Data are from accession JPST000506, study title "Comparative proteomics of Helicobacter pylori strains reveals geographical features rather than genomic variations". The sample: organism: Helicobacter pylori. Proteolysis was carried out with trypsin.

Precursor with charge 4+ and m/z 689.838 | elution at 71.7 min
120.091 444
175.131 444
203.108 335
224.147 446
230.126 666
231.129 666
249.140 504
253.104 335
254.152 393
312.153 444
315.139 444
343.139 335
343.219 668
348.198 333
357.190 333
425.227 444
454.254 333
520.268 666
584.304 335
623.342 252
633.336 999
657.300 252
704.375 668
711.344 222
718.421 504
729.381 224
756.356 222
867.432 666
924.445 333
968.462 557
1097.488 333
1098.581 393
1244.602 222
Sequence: TQLQDAVPMTLGQEFETYALMVDR
Conf.: 0.90
Monoisotopic mass: 2755.3197 Da
Matched intensity: 35%
Cleavages seen: 9 of 23
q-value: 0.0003
Source protein: Aspartate ammonia-lyase (aspA, P56149)
Residues: 185-208
Species: Helicobacter pylori
Measured neutral mass: 2755.323 Da
Residues the ladder does not order: T1-A6, P8-E14, M21-R24
Fragment matches: y7-H2O^2+ at 425.227, y4 at 520.268, y5 at 633.336, b6 at 657.300, y6 at 704.375, b7 at 756.356, y7 at 867.432, y8 at 968.462, y9 at 1097.488, y10 at 1244.602